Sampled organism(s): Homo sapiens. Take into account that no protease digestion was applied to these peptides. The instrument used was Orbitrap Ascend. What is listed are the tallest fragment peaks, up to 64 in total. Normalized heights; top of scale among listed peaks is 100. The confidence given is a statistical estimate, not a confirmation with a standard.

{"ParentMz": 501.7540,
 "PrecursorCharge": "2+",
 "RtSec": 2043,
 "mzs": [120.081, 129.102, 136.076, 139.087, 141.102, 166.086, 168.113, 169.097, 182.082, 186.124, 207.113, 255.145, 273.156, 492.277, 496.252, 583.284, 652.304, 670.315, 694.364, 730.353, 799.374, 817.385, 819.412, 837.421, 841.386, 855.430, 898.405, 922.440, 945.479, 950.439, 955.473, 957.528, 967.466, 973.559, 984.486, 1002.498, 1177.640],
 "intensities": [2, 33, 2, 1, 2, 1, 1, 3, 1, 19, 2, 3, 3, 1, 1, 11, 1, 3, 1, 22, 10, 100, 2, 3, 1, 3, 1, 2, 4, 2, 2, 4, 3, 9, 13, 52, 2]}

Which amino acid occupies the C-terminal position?
The residue is phenylalanine (F).

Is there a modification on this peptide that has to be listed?
No, none to report.

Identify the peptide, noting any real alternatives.
GKSFSRSSF
Confidence in the match: firm, 99%

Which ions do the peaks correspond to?
166.086: y1
496.252: y4
583.284: y5
730.353: y6
817.385: y7
945.479: y8
186.124: b2
273.156: b3
837.421: b8
799.374: y7-H2O
168.113: b2-H2O
169.097: b2-NH3
255.145: b3-H2O
819.412: b8-H2O
1002.498: parent
120.081: imm. F

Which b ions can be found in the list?
b2, b3 and b8.

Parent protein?
Zinc finger protein 189 (ZNF189, O75820), residues 182 to 190.